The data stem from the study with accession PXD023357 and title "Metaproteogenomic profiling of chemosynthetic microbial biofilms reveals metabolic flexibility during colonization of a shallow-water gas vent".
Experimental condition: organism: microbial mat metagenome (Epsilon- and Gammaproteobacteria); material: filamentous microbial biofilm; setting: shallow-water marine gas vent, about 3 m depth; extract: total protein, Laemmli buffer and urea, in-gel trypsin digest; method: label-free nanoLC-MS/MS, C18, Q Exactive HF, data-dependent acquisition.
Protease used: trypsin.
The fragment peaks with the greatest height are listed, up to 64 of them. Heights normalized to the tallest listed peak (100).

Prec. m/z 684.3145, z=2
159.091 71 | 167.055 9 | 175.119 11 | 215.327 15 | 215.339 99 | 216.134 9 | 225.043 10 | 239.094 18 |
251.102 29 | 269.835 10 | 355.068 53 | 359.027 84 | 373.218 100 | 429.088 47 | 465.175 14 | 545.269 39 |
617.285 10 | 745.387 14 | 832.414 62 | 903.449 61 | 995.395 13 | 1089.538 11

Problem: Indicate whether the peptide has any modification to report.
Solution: None.

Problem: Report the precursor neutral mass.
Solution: Take the m/z, subtract 1.00728, multiply what remains by 2, and you get 1366.614 Da.

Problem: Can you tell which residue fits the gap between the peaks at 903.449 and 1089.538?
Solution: Between the peaks lies a gap of 186.089, matching tryptophan (W), for which the residue mass is 186.079.

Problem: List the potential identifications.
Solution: DYWASKEDPTR 99%

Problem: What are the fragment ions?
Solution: imm. W (159.091), y(1) (175.119), SK internal (216.134), a(2) (251.102), y(3) (373.218), b(3) (465.175), y(9) 2+ (545.269), y(5) (617.285), y(6) (745.387), y(7) (832.414), y(8) (903.449), b(8) (995.395), y(9) (1089.538)